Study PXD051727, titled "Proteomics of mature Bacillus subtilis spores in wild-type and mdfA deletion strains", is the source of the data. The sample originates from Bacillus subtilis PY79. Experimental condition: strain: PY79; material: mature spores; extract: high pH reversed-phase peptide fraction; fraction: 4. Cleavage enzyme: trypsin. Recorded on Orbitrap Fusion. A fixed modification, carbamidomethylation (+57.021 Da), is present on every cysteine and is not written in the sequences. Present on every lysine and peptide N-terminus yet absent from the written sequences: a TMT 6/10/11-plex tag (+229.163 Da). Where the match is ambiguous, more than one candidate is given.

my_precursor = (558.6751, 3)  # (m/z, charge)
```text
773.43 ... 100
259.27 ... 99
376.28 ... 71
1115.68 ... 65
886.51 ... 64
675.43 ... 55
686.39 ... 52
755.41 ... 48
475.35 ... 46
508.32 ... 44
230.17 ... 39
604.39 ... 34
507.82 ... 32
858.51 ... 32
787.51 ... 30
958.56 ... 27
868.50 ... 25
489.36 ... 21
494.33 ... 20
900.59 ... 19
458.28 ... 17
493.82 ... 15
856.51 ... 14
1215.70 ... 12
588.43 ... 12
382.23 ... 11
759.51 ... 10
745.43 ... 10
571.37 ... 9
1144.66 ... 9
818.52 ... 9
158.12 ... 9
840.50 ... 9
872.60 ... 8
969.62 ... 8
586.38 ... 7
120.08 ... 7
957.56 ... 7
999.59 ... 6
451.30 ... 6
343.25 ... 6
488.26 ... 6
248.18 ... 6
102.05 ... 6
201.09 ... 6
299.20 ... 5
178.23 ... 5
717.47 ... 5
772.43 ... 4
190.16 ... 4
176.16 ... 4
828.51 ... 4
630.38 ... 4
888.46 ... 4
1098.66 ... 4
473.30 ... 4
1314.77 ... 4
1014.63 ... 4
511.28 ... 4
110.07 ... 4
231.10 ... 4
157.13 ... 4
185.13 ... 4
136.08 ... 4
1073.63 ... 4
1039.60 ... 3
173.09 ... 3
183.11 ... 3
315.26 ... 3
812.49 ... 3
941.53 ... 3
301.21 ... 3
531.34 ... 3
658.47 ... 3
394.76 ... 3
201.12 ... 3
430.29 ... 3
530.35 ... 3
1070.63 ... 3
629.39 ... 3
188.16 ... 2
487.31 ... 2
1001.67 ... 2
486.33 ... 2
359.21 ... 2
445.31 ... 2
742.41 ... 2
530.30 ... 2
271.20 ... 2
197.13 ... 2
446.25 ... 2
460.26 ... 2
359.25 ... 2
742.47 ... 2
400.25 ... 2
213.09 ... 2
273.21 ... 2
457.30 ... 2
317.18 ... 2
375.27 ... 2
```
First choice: LDLDSIIAEVK
Match probability: 99%
Alternatives: none in contention
PTMs: only the fixed ones; Formula: C70[13C]8H134N14[15N]2O23; Monoisotopic mass: 1673.0017 Da; Error: +1.1 ppm; Measured neutral mass: 1673.003 Da; Cleavage: one end was not made by the enzyme; Residues whose order the peaks leave open: none
Explained peaks:
773.43	b5
376.28	y1
886.51	b6
675.43	y4
686.39	b4
755.41	b5-H2O
475.35	y2
230.17	tag ion
604.39	y3
858.51	a6
868.50	b6-H2O
458.28	b2
745.43	a5
571.37	b3
586.38	y3-H2O
999.59	b7
451.30	y6++
343.25	b1
102.05	Imm-E
201.09	internal-AE
157.13	internal-IA-CO
185.13	internal-IA
173.09	internal-AE-CO
183.11	internal-SI-H2O
315.26	a1
394.76	y5++
201.12	internal-SI
430.29	a2
1070.63	b8
359.25	y1-NH3